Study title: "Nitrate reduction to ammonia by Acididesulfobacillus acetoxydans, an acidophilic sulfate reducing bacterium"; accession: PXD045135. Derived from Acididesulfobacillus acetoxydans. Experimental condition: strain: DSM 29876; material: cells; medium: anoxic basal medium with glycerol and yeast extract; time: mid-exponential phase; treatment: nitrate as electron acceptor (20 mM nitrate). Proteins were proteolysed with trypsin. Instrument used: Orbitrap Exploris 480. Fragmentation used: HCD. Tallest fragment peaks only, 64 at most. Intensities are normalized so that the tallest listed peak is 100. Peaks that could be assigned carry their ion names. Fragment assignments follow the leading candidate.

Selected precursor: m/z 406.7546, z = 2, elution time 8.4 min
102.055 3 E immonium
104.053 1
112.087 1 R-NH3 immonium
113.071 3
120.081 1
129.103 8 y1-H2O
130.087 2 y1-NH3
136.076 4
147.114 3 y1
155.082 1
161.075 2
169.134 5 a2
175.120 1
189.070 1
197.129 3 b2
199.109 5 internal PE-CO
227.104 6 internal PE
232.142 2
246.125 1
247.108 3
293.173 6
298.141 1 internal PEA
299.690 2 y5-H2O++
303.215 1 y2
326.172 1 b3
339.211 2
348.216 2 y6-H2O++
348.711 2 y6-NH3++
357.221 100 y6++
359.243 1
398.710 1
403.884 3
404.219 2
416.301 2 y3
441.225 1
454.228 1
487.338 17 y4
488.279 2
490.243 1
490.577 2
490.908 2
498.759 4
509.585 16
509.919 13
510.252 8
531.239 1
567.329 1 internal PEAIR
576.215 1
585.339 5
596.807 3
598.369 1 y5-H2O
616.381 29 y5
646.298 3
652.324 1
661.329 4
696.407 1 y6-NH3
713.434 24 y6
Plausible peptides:
* VPEAIRK, probability 99%
Chemical formula: C36H65N11O10; Monoisotopic mass: 811.4916 Da; Precursor error: +3.8 ppm; Explained intensity: 68%; Taxon: Acididesulfobacillus acetoxydans; Order taken from the database: none